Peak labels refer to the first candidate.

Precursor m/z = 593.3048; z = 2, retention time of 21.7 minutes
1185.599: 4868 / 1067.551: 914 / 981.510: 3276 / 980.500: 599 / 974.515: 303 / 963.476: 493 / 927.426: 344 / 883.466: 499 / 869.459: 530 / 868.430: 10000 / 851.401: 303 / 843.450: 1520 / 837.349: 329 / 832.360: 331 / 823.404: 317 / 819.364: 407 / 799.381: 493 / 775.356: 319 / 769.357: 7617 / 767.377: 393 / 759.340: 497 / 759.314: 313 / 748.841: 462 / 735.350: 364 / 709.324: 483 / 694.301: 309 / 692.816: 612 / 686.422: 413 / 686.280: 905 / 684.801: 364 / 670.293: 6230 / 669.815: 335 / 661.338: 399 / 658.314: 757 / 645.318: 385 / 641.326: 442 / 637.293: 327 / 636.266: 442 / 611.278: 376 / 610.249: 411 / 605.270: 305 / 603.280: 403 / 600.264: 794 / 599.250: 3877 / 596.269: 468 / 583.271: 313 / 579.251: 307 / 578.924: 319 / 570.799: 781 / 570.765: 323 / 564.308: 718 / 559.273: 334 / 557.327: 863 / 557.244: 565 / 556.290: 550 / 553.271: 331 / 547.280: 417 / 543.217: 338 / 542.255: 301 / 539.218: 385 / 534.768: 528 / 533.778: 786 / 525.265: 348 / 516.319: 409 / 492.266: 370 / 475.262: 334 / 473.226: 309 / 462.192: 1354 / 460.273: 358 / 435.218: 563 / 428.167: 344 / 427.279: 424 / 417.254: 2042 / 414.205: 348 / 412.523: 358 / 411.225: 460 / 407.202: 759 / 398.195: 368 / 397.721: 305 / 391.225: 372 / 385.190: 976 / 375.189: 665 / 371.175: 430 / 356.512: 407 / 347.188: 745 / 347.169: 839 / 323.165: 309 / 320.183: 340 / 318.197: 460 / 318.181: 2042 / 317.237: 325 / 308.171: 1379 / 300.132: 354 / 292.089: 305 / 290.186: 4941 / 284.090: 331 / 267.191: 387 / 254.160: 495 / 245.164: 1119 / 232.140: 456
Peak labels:
ion	m/z
y2 +GR	232.140
y3 +D	347.169
y4 +D	462.192
y5 +H	599.250
y5^2+	300.132
y6 +A	670.293
y7 +V	769.357
y7^2+	385.190
y8 +V	868.430
y9 +L	981.510
b2 +[+57.0215]-FL	318.181
b3 +V	417.254
b4 +V	516.319
y8-17	851.401
b7-18^2+	411.225
a2	290.186
p	1185.599
internal VAH	308.171
Best hit: [+57.0215]-FLVVAHDDGR - likely, 75% / none of these - long shot, 25%
Observed mass: 1184.595 Da

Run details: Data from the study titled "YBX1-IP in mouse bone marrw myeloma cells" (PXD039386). In terms of species, the sample is from Mus musculus. The sample: material: bone marrow myeloma cells; treatment: immunoprecipitation with anti-YBX1 antibody; extract: YBX1 immunoprecipitate, in-gel trypsin digest. Cleavage enzyme: trypsin. Recorded with CID fragmentation (instrument: Q Exactive HF).